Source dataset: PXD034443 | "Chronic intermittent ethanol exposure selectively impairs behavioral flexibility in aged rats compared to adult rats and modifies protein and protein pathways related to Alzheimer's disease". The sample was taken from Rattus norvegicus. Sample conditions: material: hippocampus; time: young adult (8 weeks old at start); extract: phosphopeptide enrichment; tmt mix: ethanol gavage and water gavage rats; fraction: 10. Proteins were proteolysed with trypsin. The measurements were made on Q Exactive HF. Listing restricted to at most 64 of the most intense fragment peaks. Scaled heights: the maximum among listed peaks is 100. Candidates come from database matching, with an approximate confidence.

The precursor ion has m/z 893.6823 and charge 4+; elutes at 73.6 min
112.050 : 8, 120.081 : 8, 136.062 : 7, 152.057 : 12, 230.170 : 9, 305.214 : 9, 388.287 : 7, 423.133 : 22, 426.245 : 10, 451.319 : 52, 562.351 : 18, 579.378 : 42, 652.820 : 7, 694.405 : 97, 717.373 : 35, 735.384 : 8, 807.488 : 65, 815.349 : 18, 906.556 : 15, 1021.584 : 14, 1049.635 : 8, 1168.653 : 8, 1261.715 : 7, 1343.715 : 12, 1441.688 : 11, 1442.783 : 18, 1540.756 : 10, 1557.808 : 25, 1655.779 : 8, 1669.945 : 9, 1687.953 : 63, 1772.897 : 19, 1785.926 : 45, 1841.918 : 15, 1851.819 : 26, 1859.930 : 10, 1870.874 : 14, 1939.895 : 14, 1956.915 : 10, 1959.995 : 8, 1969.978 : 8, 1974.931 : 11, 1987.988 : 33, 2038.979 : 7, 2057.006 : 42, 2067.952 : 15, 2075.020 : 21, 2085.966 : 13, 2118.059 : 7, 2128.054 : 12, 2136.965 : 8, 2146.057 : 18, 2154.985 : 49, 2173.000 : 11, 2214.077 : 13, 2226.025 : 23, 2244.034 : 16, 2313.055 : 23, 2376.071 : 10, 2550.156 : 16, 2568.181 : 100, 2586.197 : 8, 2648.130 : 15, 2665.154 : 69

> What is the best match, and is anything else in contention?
{"(tmtpro)-S(ph)VEDVRPHHVDTNSQSAC(cam)FDVIDQK(tmtpro)": "high, 99%"}

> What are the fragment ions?
451.319: y(1), 579.378: y(2), 694.405: y(3), 807.488: y(4), 906.556: y(5), 1021.584: y(6), 1168.653: y(7), 815.349: b(4), 652.820: b(8)^2+, 1441.688: b(9), 1540.756: b(10), 1655.779: b(11), 1870.874: b(13), 2085.966: b(15), 2173.000: b(16), 2244.034: b(17), 562.351: y(2)-NH3, 717.373: b(4)-H3PO4, 1343.715: b(9)-H3PO4, 1442.783: b(10)-H3PO4, 1557.808: b(11)-H3PO4, 1772.897: b(13)-H3PO4, 1859.930: b(14)-H3PO4, 1939.895: b(14)-H2O, 1987.988: b(15)-H3PO4, 2067.952: b(15)-H2O, 2075.020: b(16)-H3PO4, 2154.985: b(16)-H2O, 2146.057: b(17)-H3PO4, 2226.025: b(17)-H2O, 2568.181: b(20)-H3PO4, 2648.130: b(20)-H2O, 423.133: int C(cam)FD, 120.081: imm. F, 305.214: cleaved tag

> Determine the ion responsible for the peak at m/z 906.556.
The m/z 906.556 peak is y(5), meaning the last 5 residues (VIDQK), charge 1+.

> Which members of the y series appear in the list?
y1, y2, y3, y4, y5, y6 and y7.

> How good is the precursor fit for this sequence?
The calculated m/z equals 893.6838; accordingly, the error equals -1.6 ppm.

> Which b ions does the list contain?
b4, b8, b9, b10, b11, b13, b15, b16 and b17.